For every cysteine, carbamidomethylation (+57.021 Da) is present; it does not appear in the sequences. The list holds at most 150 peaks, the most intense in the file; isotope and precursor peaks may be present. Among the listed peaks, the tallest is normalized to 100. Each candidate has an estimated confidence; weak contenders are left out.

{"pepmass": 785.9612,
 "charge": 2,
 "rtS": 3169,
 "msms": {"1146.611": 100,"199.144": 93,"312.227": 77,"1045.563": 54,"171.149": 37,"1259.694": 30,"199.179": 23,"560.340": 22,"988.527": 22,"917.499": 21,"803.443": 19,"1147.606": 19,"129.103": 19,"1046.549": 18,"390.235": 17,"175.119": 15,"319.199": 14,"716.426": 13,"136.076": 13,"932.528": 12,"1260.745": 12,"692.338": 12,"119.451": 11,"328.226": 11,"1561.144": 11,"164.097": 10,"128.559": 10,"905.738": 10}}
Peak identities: [(319.199, "y3+ +TAK"), (390.235, "y4+ +A"), (560.340, "y6+ +GL"), (716.426, "y8+ +GV"), (917.499, "y10+ +NS"), (988.527, "y11+ +A"), (1045.563, "y12+ +G"), (1146.611, "y13+ +T"), (1259.694, "y14+ +I"), (199.144, "b2+ +VV"), (312.227, "b3+ +L"), (129.103, "y1-H2O+"), (171.149, "a2+"), (1147.606, "y13+ isotope")]
Best match: VVLITGANSGVGLATAK, 99%
Modified residues: none | Formula: C69H123N19O22 | Monoisotopic mass: 1569.9090 Da | Mass error: -0.7 ppm | Matched intensity: 74% | Bond coverage: 10 of 16 | Source protein: Uncharacterized protein (ASPBRDRAFT_36648, A0A1L9V0E6) | Position in protein: 5-21

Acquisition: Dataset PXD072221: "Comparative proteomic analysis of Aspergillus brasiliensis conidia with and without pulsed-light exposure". The sample was prepared from Aspergillus brasiliensis CBS 101740. The digestion used trypsin. Acquisition was done on Q Exactive HF.